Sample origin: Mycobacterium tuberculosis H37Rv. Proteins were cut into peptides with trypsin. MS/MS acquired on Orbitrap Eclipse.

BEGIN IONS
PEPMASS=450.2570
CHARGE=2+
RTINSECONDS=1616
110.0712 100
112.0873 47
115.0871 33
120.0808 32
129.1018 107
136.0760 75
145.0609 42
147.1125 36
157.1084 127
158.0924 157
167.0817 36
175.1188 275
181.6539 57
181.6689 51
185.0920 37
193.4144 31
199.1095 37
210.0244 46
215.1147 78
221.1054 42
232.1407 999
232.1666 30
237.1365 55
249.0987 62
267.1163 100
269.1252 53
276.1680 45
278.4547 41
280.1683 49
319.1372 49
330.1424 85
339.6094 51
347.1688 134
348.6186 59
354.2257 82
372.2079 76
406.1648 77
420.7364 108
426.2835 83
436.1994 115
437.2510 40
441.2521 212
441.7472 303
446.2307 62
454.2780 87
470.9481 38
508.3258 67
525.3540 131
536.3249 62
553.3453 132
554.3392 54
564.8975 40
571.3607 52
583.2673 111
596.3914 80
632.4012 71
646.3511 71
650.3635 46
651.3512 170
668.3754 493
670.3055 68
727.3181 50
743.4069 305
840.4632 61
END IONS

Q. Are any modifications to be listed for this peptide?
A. Modifications to report: none.

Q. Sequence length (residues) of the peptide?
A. 8 residues in total.

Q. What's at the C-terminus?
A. Arginine (R).

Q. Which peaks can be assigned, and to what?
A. 232.14: y2, 668.38: b6, 743.41: y7, 441.75: p-NH3^2, 175.12: y1, 441.25: p-H2O^2, 651.35: b6-NH3, 158.09: y1-NH3, 347.17: y3, 553.35: b5, 525.35: a5, 157.11: y1-H2O, 330.14: y3-NH3, 215.11: y2-NH3, 372.21: y7^2, 646.35: y6, 536.32: b5-NH3, 237.14: b2-NH3, 112.09: R-NH3 immonium, 650.36: b6-H2O

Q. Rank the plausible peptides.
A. RPVSLDGR [99%]